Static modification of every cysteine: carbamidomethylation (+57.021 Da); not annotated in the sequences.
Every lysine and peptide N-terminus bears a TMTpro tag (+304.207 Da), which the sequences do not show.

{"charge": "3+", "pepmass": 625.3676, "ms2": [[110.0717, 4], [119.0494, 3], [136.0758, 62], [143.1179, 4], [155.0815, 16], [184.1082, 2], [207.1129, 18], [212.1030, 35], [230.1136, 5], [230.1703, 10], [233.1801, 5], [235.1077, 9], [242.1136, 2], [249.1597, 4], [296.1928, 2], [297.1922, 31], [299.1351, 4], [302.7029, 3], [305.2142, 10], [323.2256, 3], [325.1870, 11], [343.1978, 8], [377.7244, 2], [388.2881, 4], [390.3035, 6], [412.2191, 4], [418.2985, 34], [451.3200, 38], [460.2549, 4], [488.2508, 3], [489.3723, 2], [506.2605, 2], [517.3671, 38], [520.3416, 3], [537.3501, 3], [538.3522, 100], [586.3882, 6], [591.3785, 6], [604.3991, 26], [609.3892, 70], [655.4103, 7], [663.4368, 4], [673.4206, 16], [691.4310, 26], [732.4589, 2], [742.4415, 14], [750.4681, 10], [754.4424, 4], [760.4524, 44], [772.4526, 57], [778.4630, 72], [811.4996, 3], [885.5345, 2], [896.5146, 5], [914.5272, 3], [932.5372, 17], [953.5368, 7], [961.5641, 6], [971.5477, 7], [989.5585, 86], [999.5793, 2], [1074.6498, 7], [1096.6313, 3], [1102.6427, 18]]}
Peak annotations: {"451.3200": "y1", "538.3522": "y2", "609.3892": "y3", "772.4526": "y4", "885.5345": "y5", "999.5793": "y7", "1096.6313": "y8", "418.2985": "b1", "517.3671": "b2", "604.3991": "b3", "691.4310": "b4", "778.4630": "b5", "932.5372": "b7", "989.5585": "b8", "1102.6427": "b9", "520.3416": "y2-H2O", "591.3785": "y3-H2O", "296.1928": "y3-H2O^2", "754.4424": "y4-H2O", "377.7244": "y4-H2O^2", "586.3882": "b3-H2O", "673.4206": "b4-H2O", "760.4524": "b5-H2O", "914.5272": "b7-H2O", "971.5477": "b8-H2O", "390.3035": "a1", "489.3723": "a2", "663.4368": "a4", "750.4681": "a5", "961.5641": "a8", "1074.6498": "a9", "155.0815": "internal PG", "207.1129": "internal YA-CO", "212.1030": "internal PGG", "235.1077": "internal YA", "242.1136": "internal SPG", "299.1351": "internal SPGG", "325.1870": "internal PGGI", "488.2508": "internal PGGIY", "136.0758": "imm Y", "305.2142": "tag ion"}
First choice: LVSSSPGGIYASK [very high, 99%]
PTMs: only the fixed ones
Elemental formula: C72[13C]14H142N16[15N]4O25
Calculated monoisotopic mass: 1873.0806 Da
Precursor mass error: +0.2 ppm
Explained intensity: 87%
Source protein: Vimentin (VIM, A0A9F2NGZ5)
Position in protein: 43-55
Taxon: Python bivittatus
Observed mass: 1873.081 Da

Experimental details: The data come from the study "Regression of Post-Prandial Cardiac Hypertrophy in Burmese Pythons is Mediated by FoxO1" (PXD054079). Sample source (organism): Python bivittatus. enzyme=trypsin. The mass spectrometer used for acquisition was Q Exactive HF-X. Multiply charged fragments may be listed at their singly charged m/z, since the data were charge-deconvoluted.